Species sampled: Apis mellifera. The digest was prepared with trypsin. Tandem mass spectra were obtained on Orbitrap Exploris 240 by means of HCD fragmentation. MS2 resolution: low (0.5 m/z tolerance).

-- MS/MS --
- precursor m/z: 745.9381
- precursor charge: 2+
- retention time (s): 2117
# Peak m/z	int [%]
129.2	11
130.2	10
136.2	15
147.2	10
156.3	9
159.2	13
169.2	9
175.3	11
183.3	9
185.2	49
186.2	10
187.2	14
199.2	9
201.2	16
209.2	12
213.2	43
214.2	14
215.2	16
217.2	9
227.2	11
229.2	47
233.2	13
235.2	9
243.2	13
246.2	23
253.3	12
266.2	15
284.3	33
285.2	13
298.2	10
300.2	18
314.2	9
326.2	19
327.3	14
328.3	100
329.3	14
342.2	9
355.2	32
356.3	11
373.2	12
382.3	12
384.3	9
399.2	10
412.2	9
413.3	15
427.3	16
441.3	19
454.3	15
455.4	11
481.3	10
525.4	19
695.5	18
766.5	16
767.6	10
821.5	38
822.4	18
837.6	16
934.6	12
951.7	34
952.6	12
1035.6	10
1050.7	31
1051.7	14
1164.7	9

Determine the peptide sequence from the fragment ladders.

From precursor m/z 745.9381 and charge 2+, the neutral mass comes to 1489.862 Da.

y ladder, starting at 19.018 for water plus a proton, read from the C-terminus:
y1 147.2: +128.2 = K/Q
y2 284.3: +137.1 = H
y3 355.2: +70.9 = A
y4 454.3: +99.1 = V
y5 525.4: +71.1 = A
y7 695.5: +170.1 = tentatively A + V, or G + L/I, order unknown
y8 766.5: +71.0 = A
y9 837.6: +71.1 = A
y10 951.7: +114.1 = N
y11 1050.7: +99.0 = V
From the final y ion to the full peptide (MH+): 440.2 = a gap (residues unknown)

Stepping through the b ions from the N-terminus, beginning from a proton (1.007):
b2 229.2: +228.2 = tentatively D + L/I, or E + V, or M + P, or N + N, order unknown
b3 328.3: +99.1 = V
b4 441.3: +113.0 = L/I

From these steps alone: <228.2>VLVNAA<170.1>AVAH(K/Q). Mass does not tell L from I, so L stands for either.

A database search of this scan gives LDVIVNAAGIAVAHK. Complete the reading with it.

The gap of 228.2 is LD, calculated 228.111.
The gap of 170.1 is GI, calculated 170.106.
Its calculated mass is 1489.862 Da, and the precursor gives 1489.862.

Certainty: 99%
Matched peaks: y1-H2O at 129.2; y1 at 147.2; a2 at 201.2; b2 at 229.2; y2-H2O at 266.2; y2 at 284.3; a3 at 300.2; b3 at 328.3; y3 at 355.2; y3 iso1 at 356.3; a4 at 413.3; b4 at 441.3; y4 at 454.3; y5 at 525.4; y7 at 695.5; y8 at 766.5; y8 iso1 at 767.6; y9 at 837.6; y10-NH3 at 934.6; y10 at 951.7; y10 iso1 at 952.6; y11 at 1050.7; y11 iso1 at 1051.7